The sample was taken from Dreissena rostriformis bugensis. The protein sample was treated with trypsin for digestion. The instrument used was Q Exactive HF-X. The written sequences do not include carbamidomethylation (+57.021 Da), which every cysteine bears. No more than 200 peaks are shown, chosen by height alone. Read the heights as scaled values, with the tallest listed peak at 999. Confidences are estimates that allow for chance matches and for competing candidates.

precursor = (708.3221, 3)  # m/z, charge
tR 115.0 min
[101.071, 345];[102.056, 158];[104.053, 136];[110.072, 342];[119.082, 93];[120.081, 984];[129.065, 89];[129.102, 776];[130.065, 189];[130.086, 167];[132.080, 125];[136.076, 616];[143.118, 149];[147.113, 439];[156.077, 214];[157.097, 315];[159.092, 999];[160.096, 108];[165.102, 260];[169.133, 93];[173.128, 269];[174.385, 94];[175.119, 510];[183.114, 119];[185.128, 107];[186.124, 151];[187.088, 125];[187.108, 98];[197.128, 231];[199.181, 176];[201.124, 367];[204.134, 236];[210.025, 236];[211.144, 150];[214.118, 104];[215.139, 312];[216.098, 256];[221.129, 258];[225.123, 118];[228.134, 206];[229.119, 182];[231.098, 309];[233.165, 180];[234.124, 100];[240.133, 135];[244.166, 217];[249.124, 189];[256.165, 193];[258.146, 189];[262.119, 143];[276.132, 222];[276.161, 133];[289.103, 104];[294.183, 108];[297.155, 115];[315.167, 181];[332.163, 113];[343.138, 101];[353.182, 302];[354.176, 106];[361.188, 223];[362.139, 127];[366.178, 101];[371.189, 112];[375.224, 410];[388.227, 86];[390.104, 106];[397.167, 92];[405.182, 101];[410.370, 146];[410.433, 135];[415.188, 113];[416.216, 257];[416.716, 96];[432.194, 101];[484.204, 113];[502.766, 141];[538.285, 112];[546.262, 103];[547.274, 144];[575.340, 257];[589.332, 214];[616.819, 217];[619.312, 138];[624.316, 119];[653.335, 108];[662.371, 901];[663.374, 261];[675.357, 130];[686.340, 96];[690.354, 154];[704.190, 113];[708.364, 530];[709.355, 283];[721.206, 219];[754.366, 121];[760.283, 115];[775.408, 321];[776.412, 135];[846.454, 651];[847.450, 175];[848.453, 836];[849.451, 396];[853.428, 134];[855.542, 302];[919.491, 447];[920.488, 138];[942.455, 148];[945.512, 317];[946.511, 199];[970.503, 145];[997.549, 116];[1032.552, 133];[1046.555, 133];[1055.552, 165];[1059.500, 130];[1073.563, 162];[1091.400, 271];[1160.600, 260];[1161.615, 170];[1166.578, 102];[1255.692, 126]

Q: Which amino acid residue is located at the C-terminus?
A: Lysine, symbol K.

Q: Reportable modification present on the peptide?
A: No.

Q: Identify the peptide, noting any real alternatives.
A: ELQCNDTDDLAWSSIVEK
Probability correct: 0.99

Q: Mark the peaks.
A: 159.09 -> imm W, 662.37 -> y6, 848.45 -> y7, 129.10 -> y1-H2O, 919.49 -> y8, 147.11 -> y1, 375.22 -> y3, 849.45 -> y7+i, 101.07 -> imm Q, 215.14 -> a2, 353.18 -> b3-H2O, 1091.40 -> b9, 663.37 -> y6+i, 575.34 -> y5, 416.22 -> y7-NH3(2+), 258.15 -> y2-H2O, 130.09 -> y1-NH3, 102.06 -> a1, 920.49 -> y8+i, 1032.55 -> y9, 276.16 -> y2, 225.12 -> b2-H2O, 760.28 -> b6, 371.19 -> b3, 160.10 -> imm W+i, 416.72 -> y7-NH3(2+)+i